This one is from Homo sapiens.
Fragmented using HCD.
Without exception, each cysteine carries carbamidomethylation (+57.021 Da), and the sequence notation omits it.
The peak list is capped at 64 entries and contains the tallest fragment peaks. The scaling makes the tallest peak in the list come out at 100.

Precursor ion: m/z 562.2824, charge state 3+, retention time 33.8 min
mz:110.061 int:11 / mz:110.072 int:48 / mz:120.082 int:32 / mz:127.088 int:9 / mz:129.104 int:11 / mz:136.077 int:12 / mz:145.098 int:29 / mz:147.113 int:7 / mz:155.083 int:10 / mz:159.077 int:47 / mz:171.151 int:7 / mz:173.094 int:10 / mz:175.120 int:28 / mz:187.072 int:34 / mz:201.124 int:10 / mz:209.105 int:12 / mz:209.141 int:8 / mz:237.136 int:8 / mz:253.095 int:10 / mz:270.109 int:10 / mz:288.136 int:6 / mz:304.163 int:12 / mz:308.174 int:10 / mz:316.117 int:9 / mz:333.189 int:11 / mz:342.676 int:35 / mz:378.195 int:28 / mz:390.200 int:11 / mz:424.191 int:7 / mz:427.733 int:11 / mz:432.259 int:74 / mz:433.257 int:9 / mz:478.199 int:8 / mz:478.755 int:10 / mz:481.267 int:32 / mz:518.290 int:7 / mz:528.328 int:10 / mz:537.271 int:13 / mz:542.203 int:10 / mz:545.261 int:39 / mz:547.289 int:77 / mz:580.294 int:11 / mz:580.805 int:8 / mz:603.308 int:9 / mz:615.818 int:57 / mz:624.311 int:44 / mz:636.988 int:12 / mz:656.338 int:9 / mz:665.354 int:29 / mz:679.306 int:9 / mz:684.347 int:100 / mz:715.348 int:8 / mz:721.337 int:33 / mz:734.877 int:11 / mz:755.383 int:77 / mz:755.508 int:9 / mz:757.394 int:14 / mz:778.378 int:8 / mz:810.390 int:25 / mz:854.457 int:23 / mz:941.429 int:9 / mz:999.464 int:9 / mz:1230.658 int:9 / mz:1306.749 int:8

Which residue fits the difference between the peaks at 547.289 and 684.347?
It works out to 137.058, which fits histidine (H) (residue mass 137.059).

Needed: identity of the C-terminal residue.
R (arginine).

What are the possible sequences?
M[Oxidation]AHVAGFTVAHDVSAR [0.99]

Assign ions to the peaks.
175.120,y1
333.189,y3
432.259,y4
547.289,y5
684.347,y6
342.676,y6^2
755.383,y7
378.195,y7^2
854.457,y8
427.733,y8^2
580.294,y11^2
615.818,y12^2
665.354,y13^2
155.083,b2-64
159.077,SA internal
201.124,TV internal
209.105,AH internal
209.141,HV-28 internal
237.136,HV internal
253.095,HD internal
308.174,AHV internal
110.072,imm(H)
120.082,imm(F)